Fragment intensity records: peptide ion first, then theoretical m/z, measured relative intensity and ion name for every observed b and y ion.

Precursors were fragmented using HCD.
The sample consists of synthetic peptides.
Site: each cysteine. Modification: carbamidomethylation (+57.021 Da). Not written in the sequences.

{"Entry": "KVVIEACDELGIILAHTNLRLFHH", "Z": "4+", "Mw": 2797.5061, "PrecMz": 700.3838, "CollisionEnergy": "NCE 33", "mass": [156.077, 228.171, 293.136, 320.705, 327.239, 415.892, 440.323, 453.586, 491.281, 519.286, 522.755, 547.983, 553.288, 569.366, 585.677, 587.815, 607.808, 623.334, 640.403, 679.876, 709.389, 736.418, 792.960, 800.433, 821.470, 822.473, 878.012, 881.482, 915.460, 936.516, 942.534, 1000.047, 1037.564, 1044.503, 1080.063, 1115.581, 1157.587, 1174.623, 1214.609, 1245.660, 1327.693], "intensity": [999, 31, 53, 17, 72, 17, 77, 26, 70, 59, 20, 27, 11, 61, 16, 162, 18, 203, 66, 265, 24, 238, 45, 44, 330, 135, 76, 27, 91, 37, 21, 32, 63, 146, 24, 22, 24, 42, 70, 29, 26], "annotation": ["y1", "b2", "y2", "b6^2+", "b3", "y10^3+", "b4", "y11^3+", "y12^3+", "y8^2+", "b9^2+", "y14^3+", "y4", "b5", "y15^3+", "y9^2+", "b11^2+", "y10^2+", "b6", "y11^2+", "y5", "y12^2+", "y13^2+", "b7", "y14^2+", "y6", "y15^2+", "b16^2+", "b8", "y7", "y16^2+", "y17^2+", "y8", "b9", "y18^2+", "y19^2+", "b10", "y9", "b11", "y10", "b12"]}

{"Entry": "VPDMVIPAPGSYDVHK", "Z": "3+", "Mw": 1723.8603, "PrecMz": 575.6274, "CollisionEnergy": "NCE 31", "mass": [147.113, 197.128, 284.172, 312.155, 383.240, 443.196, 451.722, 498.267, 535.767, 542.264, 592.309, 655.348, 661.330, 748.362, 805.384, 823.438, 902.437, 973.474, 1070.526], "intensity": [103, 16, 95, 18, 101, 335, 999, 28, 83, 312, 28, 671, 27, 89, 360, 192, 596, 52, 134], "annotation": ["y1", "b2", "y2", "b3", "y3", "b4", "y8^2+", "y4", "y10^2+", "b5", "y11^2+", "b6", "y5", "y6", "y7", "b8", "y8", "y9", "y10"]}

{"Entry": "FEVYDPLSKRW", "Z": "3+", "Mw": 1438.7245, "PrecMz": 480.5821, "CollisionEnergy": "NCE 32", "mass": [205.097, 277.118, 288.666, 345.208, 361.198, 376.187, 393.735, 451.248, 489.293, 532.780, 539.250, 576.325, 582.314, 646.835, 654.277, 689.409, 751.330, 786.462, 901.489, 1064.552], "intensity": [25, 387, 9, 24, 34, 44, 999, 170, 65, 190, 5, 346, 217, 83, 21, 122, 2, 551, 157, 70], "annotation": ["y1", "b2", "y4^2+", "y5^2+", "y2", "b3", "y6^2+", "y7^2+", "y3", "y8^2+", "b4", "y4", "y9^2+", "y10^2+", "b5", "y5", "b6", "y6", "y7", "y8"]}

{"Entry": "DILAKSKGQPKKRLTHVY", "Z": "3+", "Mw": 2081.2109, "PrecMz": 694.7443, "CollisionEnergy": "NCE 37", "mass": [182.081, 229.118, 281.150, 342.202, 413.239, 418.208, 628.366, 663.886, 727.933, 771.449, 835.497, 871.015, 901.542, 916.536, 927.557, 1141.684, 1326.764], "intensity": [343, 999, 204, 498, 121, 87, 66, 174, 138, 505, 323, 428, 196, 124, 271, 375, 93], "annotation": ["y1", "b2", "y2", "b3", "b4", "y3", "b6", "y11^2+", "y12^2+", "y13^2+", "y14^2+", "y15^2+", "b16^2+", "y7", "y16^2+", "y9", "y11"]}

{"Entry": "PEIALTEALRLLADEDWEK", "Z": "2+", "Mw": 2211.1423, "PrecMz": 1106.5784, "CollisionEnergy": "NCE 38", "mass": [147.113, 227.103, 276.155, 340.187, 411.224, 462.235, 524.308, 577.262, 706.304, 821.331, 1005.452, 1094.620, 1207.704, 1320.789, 1506.853, 1750.922], "intensity": [204, 999, 223, 487, 356, 206, 69, 90, 109, 28, 35, 111, 35, 32, 137, 91], "annotation": ["y1", "b2", "y2", "b3", "b4", "y3", "b5", "y4", "y5", "y6", "y8", "b10", "b11", "b12", "b14", "b16"]}